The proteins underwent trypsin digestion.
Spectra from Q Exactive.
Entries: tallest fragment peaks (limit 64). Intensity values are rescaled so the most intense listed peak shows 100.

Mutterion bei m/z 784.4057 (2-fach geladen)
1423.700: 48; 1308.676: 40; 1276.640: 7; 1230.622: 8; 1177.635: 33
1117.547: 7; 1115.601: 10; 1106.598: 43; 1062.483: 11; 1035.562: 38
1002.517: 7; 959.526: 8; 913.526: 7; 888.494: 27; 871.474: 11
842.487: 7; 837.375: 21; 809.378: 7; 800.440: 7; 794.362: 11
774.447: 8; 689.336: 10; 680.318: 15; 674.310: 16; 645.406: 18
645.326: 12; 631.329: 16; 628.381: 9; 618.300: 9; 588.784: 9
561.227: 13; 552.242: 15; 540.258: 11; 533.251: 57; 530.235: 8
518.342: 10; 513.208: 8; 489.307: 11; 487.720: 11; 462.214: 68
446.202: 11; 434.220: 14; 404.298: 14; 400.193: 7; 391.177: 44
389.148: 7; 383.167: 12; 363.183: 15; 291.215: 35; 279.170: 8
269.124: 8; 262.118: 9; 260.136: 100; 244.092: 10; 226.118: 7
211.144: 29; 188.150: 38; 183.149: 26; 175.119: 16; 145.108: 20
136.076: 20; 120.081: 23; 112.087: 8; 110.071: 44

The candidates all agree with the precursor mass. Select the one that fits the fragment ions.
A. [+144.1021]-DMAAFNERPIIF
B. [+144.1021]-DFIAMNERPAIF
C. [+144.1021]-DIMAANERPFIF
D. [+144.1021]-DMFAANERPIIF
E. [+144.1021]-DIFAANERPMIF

Answer: A ([+144.1021]-DMAAFNERPIIF). The b and y ion matches total 18 for A, 4 for B, 4 for C, 15 for D and 4 for E.

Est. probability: 99%
Peak annotations:
- y2, 279.17
- y4, 489.31
- y5, 645.41
- y6, 774.45
- y7, 888.49
- y8, 1035.56
- y9, 1106.60
- y10, 1177.64
- y11, 1308.68
- b1, 260.14
- b2, 391.18
- b3, 462.21
- b4, 533.25
- b5, 680.32
- b6, 794.36
- b8^2, 540.26
- b9^2, 588.78
- b10^2, 645.33
- y5-NH3, 628.38
- y7-NH3, 871.47
- b8-NH3, 1062.48
- a2, 363.18
- a3, 434.22
- internal PI-CO, 183.15
- internal PI, 211.14
- internal NE, 244.09
- internal FN, 262.12
- internal NER, 400.19
- imm. R-NH3, 112.09
- imm. F, 120.08
- cleaved tag, 145.11